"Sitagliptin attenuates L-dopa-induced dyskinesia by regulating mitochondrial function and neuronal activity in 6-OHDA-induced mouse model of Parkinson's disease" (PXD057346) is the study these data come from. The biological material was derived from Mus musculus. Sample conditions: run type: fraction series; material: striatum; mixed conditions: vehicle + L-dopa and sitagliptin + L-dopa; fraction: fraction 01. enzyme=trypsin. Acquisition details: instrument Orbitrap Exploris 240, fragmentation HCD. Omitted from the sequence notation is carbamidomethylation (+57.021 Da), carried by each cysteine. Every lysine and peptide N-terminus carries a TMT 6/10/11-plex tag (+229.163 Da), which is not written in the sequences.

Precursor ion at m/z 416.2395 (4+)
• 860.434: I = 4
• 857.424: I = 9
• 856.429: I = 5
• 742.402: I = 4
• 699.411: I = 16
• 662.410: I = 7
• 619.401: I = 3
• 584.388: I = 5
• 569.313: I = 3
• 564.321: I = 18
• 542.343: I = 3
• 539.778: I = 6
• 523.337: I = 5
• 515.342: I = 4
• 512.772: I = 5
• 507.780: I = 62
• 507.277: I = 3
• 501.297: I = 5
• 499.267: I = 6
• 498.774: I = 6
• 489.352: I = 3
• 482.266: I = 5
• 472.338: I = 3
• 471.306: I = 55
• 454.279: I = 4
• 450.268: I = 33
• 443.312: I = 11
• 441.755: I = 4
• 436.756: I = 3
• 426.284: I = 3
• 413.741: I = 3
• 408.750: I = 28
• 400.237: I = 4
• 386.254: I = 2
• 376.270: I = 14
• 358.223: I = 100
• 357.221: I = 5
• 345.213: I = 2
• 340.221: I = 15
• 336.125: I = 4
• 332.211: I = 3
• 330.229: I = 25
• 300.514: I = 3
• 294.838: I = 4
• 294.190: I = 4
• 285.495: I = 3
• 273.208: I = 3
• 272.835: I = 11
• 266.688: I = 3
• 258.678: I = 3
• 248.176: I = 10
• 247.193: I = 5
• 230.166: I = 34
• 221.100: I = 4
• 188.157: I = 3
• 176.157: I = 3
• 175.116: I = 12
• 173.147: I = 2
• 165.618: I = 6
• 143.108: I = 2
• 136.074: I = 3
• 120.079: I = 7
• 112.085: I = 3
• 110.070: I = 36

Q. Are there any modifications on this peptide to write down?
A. Yes (oxidation on M5).

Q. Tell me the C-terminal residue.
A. Arginine (R).

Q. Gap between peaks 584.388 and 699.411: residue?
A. gap=115.023; residue=aspartate (D); residue mass=115.027

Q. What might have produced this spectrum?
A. QLLDM(ox)HFKR
Match probability: 99%
Not ruled out: none

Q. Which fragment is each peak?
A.
ion	m/z
immonium H	110.070
immonium R-NH3	112.085
immonium F	120.079
y1	175.116
cleaved tag	230.166
y2 2+	266.688
y4 3+	272.835
a1	330.229
y3 2+	340.221
b1	358.223
y4-NH3 2+	400.237
y4 2+	408.750
a2	443.312
y5-CH4SO 2+	450.268
b2-NH3	454.279
b2	471.306
y5 2+	482.266
y6-CH4SO 2+	507.780
y2-NH3	515.342
y6 2+	539.778
b3	584.388
y3-NH3	662.410
b4	699.411

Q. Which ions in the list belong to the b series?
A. b1, b2, b3 and b4.

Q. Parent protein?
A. Transcriptional repressor CTCF (Ctcf, Q61164), residues 536 to 544.